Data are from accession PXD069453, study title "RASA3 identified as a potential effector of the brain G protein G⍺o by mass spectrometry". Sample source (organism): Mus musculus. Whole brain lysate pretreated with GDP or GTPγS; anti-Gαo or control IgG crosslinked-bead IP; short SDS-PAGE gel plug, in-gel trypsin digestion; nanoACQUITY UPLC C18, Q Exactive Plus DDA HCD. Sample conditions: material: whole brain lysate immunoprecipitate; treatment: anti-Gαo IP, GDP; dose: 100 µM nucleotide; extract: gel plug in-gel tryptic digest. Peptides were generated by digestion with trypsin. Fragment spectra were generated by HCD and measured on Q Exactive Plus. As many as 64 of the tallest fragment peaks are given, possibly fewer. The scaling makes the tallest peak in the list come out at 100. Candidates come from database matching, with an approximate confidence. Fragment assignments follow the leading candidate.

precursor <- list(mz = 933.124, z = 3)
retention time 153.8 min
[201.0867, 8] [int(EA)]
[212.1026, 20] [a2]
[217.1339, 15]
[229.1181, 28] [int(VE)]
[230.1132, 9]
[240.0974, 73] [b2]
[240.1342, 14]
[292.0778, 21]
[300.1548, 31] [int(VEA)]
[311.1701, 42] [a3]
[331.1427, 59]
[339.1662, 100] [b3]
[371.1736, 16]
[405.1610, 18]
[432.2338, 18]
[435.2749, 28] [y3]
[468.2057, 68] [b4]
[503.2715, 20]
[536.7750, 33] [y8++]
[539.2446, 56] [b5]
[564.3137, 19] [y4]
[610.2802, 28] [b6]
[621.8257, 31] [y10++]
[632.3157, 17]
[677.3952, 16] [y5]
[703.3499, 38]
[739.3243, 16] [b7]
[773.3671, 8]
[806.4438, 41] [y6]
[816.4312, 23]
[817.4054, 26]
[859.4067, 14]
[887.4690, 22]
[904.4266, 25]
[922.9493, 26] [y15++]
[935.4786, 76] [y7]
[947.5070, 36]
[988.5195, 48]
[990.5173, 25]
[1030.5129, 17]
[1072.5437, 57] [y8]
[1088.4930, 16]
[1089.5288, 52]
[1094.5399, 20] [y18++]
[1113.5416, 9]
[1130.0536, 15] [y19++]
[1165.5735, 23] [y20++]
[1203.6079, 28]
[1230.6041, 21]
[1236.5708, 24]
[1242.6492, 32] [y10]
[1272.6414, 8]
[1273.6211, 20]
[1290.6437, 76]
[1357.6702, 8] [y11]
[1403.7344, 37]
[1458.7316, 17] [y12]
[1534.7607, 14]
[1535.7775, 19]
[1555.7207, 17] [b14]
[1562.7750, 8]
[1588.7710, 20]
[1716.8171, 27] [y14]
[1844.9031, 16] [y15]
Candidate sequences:
1. (pyro)-QQVEAAETIKEETDGLHEELEFIR [99%]
Modifications: cyclisation to pyroglutamate on the N-terminus | Formula: C121H189N31O45 | Matched intensity: 54% | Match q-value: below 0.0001 | Protein's organism: Mus musculus | Observed mass: 2796.350 Da